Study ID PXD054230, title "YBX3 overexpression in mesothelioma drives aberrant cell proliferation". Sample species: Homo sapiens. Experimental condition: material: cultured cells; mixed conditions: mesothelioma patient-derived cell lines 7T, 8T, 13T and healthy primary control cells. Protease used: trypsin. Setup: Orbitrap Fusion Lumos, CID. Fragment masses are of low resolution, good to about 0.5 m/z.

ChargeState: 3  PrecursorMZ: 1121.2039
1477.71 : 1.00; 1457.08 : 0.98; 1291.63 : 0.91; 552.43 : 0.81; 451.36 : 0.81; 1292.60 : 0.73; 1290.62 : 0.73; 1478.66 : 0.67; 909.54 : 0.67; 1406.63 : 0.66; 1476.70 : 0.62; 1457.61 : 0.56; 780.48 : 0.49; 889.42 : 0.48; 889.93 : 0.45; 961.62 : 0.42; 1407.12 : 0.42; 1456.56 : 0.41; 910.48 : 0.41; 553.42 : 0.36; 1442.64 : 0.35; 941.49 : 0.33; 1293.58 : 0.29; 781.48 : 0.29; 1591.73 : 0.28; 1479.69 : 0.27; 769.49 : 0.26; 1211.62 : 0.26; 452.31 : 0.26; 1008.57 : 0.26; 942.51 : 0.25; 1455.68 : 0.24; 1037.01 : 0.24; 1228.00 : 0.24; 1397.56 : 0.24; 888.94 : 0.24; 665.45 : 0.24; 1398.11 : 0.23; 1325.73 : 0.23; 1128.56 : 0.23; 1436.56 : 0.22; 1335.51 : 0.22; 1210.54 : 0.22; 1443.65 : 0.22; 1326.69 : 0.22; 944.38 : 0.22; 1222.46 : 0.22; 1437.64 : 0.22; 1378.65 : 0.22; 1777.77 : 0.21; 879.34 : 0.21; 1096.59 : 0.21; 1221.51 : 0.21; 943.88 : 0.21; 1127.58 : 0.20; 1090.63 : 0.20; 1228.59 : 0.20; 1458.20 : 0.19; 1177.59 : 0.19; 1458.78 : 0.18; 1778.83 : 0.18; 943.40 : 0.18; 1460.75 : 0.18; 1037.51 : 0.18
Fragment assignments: 451.36 = y1 +K(+304.21); 552.43 = y2 +T; 665.45 = y3 +L; 780.48 = y4 +D; 909.54 = y5 +E; 1008.57 = y6 +V; 1210.54 = y8 +SD; 1325.73 = y9 +D; 943.88 = y13^2; 769.49 = b4; 941.49 = b6 +GD; 1127.58 = b7 +W; 1290.62 = b8 +Y; 1476.70 = b10 +SV; 889.42 = b12^2 +NW; 1177.59 = b17^2; 1291.63 = b19^2 +VE; 1456.56 = b22^2 +DLT; 452.31 = y1 isotope; 553.42 = y2 isotope; 781.48 = y4 isotope; 910.48 = y5 isotope; 942.51 = b6 isotope; 1326.69 = y9 isotope
Match: (+304.21)-STYLGDWYSVNWMEDSDVEDLTK(+304.21) (0.99)
Mods: a TMTpro tag on the N-terminus and a TMTpro tag on K23
Precursor error: -2.8 ppm
Bond coverage: 14 of 22
Protein match: Legumain (LGMN, Q99538)
Order not shown by the fragments: S1-L4, G5-D6, S9-V10, N11-W12, M13-E14, S16-D17